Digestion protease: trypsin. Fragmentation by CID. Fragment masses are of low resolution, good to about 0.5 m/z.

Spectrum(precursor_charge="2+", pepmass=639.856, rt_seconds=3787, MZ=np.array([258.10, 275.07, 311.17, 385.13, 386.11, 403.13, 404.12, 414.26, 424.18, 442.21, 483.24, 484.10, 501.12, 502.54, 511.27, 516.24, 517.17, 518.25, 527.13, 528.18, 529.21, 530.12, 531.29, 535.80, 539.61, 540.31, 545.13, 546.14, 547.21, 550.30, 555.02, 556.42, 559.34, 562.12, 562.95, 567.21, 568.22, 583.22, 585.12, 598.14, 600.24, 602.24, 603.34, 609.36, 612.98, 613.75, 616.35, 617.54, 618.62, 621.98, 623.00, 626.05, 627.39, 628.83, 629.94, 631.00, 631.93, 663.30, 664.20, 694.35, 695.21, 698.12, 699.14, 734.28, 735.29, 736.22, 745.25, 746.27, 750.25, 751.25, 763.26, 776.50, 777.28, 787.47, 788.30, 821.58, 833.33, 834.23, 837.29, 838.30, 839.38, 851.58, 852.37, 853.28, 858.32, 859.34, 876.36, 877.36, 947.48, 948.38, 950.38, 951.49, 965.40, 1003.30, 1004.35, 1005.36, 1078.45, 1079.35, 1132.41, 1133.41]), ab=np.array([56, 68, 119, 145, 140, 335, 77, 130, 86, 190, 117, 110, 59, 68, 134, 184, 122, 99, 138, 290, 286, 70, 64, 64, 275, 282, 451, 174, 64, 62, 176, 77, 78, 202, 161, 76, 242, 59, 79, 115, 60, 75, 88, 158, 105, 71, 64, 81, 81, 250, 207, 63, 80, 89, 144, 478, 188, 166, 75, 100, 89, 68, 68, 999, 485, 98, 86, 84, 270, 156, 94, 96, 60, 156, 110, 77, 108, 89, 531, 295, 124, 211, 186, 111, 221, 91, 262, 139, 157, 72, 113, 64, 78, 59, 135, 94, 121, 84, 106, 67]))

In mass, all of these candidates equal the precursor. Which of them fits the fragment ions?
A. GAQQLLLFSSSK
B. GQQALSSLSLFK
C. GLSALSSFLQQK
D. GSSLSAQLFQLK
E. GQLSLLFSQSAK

C; GLSALSSFLQQK. Matched b and y ions stand at 3 for A, 7 for B, 17 for C, 6 for D and 3 for E.

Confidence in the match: 99%
Fragment assignments:
* 275.07 = y2
* 311.17 = b4-H2O
* 385.13 = y3-H2O
* 403.13 = y3
* 404.12 = y3 isotope
* 414.26 = a5
* 424.18 = b5-H2O
* 442.21 = b5
* 511.27 = y9 2+ or b6-H2O
* 516.24 = y4
* 616.35 = b7
* 631.00 = prec-H2O 2+
* 663.30 = y5
* 664.20 = y5 isotope
* 745.25 = b8-H2O
* 750.25 = y6
* 751.25 = y6 isotope
* 763.26 = b8
* 837.29 = y7
* 838.30 = y7 isotope
* 876.36 = b9
* 877.36 = b9 isotope
* 950.38 = y8
* 951.49 = y8 isotope
* 1132.41 = b11
* 1133.41 = b11 isotope